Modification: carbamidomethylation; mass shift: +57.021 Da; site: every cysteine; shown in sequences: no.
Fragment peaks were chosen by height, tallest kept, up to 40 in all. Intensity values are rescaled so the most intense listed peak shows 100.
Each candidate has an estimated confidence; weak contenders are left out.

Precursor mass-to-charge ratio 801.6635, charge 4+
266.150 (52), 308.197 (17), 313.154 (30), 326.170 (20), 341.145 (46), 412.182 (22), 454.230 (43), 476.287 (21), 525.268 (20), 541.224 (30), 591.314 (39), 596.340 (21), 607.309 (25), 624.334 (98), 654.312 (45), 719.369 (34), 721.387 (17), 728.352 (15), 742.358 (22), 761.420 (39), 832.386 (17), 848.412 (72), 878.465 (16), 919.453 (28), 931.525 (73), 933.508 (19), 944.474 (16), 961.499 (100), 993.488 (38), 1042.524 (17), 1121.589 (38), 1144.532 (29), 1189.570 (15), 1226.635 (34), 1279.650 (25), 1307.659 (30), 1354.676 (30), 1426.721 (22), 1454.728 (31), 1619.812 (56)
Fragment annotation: y_2 = 313.154 | y_5 = 742.358 | y_9 = 1144.532 | y_11 = 1354.676 | y_14 = 1619.812 | b_6 = 624.334 | b_7 = 721.387 | b_9 = 931.525 | b_6-NH3 = 607.309 | b_14-NH3 = 1454.728 | a_6 = 596.340 | int PPA = 266.150 | int LPP = 308.197 | int PID = 326.170 | int PDQ = 341.145 | int APDQ = 412.182 | int PDQL = 454.230 | int PPLPA = 476.287 | int PANEE = 541.224 | int PPAPID = 591.314 | int PANEEL = 654.312
Possible identities:
  VAPDQLPPLPANEELPPAPIDSSIDKWFF (confidence 0.90)
Mods: none | Chemical formula: C151H223N33O44 | Precursor mass error: +0.7 ppm | Backbone bonds with an ion: 8 of 28 | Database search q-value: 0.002 | Protein match: Inorganic pyrophosphatase (SMACR_00229, A0A8S9A903) | Position in protein: 345-373 | Protein's organism: Sordaria macrospora | Termini: one end was not made by the enzyme | Residues the ladder does not order: V1-L6, P8-L9, P10-L15, P16-A18, P19-I20, D21-I24, D25-W27

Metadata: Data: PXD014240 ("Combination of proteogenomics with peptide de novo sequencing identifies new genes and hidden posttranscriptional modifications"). The sample was prepared from Sordaria macrospora. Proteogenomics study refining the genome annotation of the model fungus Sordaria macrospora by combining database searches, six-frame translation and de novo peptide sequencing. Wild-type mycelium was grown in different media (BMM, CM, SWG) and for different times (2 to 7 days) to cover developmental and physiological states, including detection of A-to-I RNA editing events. The sample: strain: R19027 (wild type); genotype: wild type; genome: PRJNA391581; material: mycelium; time: 7 days; medium: BMM liquid medium; method: trypsin digestion, pH 8. The sample was digested using trypsin.